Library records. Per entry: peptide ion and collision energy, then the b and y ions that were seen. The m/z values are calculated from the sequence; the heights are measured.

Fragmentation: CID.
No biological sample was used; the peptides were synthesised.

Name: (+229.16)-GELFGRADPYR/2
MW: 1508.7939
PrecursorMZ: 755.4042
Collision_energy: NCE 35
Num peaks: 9
416.234 2 b2
435.235 71 y3
538.290 8 b8++
668.348 2 b10++
676.387 3 b4
733.408 6 b5
1075.573 100 b8
1094.574 1 y9
1335.689 2 b10

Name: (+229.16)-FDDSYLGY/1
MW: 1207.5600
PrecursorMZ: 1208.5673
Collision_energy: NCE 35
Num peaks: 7
377.239 3 b1
492.266 22 b2
607.292 73 b3
694.325 24 b4
857.388 79 b5
970.472 100 b6
1027.493 63 b7

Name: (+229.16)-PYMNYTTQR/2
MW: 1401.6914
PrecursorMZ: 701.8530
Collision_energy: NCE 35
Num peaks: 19
303.178 7 y2
327.223 3 b1
334.672 1 y5++
391.693 1 y6++
404.225 12 y3
457.213 2 y7++
490.286 65 b2
505.273 21 y4
538.745 9 y8++
621.327 59 b3
668.336 42 y5
735.370 100 b4
782.379 51 y6
898.433 100 b5
913.420 62 y7
999.481 83 b6
1076.483 38 y8
1100.528 44 b7
1228.587 62 b8